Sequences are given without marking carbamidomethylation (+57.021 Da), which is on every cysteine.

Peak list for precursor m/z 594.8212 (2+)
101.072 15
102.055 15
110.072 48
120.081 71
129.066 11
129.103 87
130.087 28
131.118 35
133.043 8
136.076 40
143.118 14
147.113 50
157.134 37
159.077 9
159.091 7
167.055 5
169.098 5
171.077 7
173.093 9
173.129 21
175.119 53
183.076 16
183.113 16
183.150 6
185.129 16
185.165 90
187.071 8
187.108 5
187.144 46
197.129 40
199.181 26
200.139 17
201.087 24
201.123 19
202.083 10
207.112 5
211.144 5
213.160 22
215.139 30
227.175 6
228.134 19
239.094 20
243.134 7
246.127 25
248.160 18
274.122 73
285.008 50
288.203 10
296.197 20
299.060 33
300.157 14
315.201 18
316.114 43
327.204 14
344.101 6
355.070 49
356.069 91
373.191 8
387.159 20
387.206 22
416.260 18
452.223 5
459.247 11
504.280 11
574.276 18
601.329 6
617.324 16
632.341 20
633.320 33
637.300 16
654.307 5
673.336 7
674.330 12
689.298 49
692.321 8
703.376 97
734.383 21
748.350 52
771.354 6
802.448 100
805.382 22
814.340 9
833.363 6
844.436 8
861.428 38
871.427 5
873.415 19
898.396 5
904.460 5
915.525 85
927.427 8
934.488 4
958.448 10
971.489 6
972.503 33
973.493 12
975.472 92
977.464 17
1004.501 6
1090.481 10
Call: LCLVATDVAAR [very likely]
Modified residues: only the fixed ones
Elemental formula: C50H89N15O16S
Theoretical neutral mass: 1187.6332 Da
Mass error: -4.5 ppm
Intensity explained: 21%
Bond coverage: 6 of 10
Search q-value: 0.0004
Taxon: Trypanosoma brucei
Fragment annotation:
133.043	immonium C(cam)
175.119	y1
246.127	a2
274.122	b2
373.191	internal CLV
387.206	b3
416.260	y4
632.341	y6
703.376	y7
802.448	y8
915.525	y9
Probable co-eluting peptide: VINLDESELR (2+), giving b2 213.160, y2 288.203, b3 327.204, y4 504.280, y5 633.320, y6 748.350, y7 861.428, y8 975.472

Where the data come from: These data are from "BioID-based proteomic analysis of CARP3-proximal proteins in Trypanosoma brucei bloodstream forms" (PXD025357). Taxonomy: Trypanosoma brucei. Recorded for this sample: material: cells; time: bloodstream form. The proteins had been digested by trypsin. The instrument in this experiment was Q Exactive. Where isotope peaks gave a fragment's charge, it was converted to its singly charged m/z.